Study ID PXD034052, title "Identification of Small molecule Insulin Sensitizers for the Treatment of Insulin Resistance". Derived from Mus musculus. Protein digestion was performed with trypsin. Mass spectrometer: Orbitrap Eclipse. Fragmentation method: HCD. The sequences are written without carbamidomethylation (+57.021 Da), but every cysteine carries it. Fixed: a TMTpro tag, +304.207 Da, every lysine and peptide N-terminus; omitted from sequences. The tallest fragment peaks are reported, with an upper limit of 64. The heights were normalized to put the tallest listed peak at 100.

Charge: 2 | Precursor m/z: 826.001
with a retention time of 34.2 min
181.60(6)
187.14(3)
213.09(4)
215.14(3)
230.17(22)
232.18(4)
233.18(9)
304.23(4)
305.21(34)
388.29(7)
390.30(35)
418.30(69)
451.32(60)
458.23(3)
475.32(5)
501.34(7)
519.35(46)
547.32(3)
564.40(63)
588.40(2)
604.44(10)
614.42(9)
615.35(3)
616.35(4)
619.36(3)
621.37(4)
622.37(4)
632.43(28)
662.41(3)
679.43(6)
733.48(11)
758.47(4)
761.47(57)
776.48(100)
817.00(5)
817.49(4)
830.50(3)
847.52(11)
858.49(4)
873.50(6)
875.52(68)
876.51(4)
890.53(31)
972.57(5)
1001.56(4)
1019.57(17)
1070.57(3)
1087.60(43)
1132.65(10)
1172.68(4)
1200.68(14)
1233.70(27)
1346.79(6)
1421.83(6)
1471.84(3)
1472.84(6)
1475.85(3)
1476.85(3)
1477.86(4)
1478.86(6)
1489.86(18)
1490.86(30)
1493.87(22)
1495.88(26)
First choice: ITLENPDIK, 99%
Molecular formula: C62[13C]14H129N13[15N]4O22 | Intensity explained: 79% | Bond coverage: 8 of 8 | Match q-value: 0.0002 | Organism: Mus musculus | Residues the ladder does not order: none
Annotation:
ion	m/z
y1+	451.32
y2+	564.40
y3+	679.43
y4+	776.48
y5+	890.53
y6+	1019.57
y7+	1132.65
y8+	1233.70
b1+	418.30
b2+	519.35
b3+	632.43
b4+	761.47
b5+	875.52
b6+	972.57
b7+	1087.60
b8+	1200.68
y3-NH3+	662.41
y4-H2O+	758.47
y5-NH3+	873.50
y6-H2O+	1001.56
b2-H2O+	501.34
b3-H2O+	614.42
b5-NH3+	858.49
b7-NH3+	1070.57
a1+	390.30
a3+	604.44
a4+	733.48
a5+	847.52
a8+	1172.68
precursor-H2O++	817.00
precursor-NH3++	817.49
internal TL-CO	187.14
internal PD	213.09
internal TL	215.14
internal TLEN	458.23
cleaved tag	305.21